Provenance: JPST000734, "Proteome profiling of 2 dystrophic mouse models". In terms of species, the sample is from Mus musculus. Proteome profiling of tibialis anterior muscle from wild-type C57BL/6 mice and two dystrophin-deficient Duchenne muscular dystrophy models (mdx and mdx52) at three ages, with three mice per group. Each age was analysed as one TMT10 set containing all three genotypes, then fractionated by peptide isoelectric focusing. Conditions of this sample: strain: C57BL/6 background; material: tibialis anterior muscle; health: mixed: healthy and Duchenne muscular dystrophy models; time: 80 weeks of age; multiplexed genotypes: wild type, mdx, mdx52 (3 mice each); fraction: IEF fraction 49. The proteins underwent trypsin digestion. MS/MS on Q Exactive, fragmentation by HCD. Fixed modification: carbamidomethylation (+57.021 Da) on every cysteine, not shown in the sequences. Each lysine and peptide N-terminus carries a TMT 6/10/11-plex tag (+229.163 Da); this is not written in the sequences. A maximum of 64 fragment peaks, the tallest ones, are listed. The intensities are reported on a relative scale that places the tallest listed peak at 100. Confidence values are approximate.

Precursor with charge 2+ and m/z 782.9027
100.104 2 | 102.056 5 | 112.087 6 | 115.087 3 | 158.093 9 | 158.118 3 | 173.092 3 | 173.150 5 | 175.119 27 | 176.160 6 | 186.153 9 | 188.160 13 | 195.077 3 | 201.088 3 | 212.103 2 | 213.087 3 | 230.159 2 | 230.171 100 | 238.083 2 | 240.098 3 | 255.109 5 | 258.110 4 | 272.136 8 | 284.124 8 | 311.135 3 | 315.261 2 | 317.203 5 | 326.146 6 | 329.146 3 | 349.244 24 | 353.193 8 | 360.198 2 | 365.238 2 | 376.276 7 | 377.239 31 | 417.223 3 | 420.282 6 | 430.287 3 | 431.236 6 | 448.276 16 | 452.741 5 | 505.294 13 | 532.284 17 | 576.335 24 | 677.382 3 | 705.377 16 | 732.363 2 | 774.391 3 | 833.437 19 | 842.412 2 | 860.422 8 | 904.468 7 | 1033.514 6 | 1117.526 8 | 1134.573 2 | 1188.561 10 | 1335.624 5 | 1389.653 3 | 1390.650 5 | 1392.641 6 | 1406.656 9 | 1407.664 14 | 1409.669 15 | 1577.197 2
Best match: FAGAEQAETAANR
Assignment confidence: very high
Elemental formula: C63[13C]4H106N19[15N]O23
Termini: one end was not made by the enzyme
Order taken from the database: A11-N12
Fragment annotation:
y1 175.119
y3 360.198
y4 431.236
y5 532.284
y7 732.363
y8 860.422
y11 1117.526
y12 1188.561
b1 377.239
b2 448.276
b3 505.294
b4 576.335
b5 705.377
b6 833.437
b7 904.468
b8 1033.514
b9 1134.573
y1-NH3 158.093
y2-NH3 272.136
y8-H2O 842.412
a1 349.244
a2 420.282
a5 677.382
precursor-NH3++ 774.391
internal TA 173.092
internal AE 201.088
internal EQ-H2O 240.098
internal EQ 258.110
internal AEQ-H2O 311.135
internal AEQ 329.146
Imm-E 102.056
Imm-R-NH3 112.087
whole tag 230.171